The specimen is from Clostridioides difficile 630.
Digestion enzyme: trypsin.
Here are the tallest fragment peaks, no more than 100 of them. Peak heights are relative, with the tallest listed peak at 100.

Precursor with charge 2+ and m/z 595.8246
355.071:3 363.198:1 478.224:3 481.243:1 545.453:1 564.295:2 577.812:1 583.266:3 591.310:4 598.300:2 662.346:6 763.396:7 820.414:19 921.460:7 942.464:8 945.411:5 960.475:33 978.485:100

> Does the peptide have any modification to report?
Nope.

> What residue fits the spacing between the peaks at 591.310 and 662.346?
The interval measures 71.036 and matches alanine (A), residue mass 71.037.

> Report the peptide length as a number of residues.
Number of residues: 12.

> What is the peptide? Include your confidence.
VIGTGTALDSTR
How sure: almost certain, 99%
Alternative assignments: none in contention

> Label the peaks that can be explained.
363.198 is y3 | 478.224 is y4 | 591.310 is y5 | 662.346 is y6 | 763.396 is y7 | 820.414 is y8 | 921.460 is y9 | 960.475 is y10-H2O | 978.485 is y10

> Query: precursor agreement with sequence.
Computed m/z 595.8224, giving +3.7 ppm error.

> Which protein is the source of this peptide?
L-lactate dehydrogenase (ldh, Q185V1), residues 148 to 159.

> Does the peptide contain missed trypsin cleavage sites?
No.

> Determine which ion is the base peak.
It is y10 at m/z 978.485: the last 10 residues (GTGTALDSTR), charge 1+.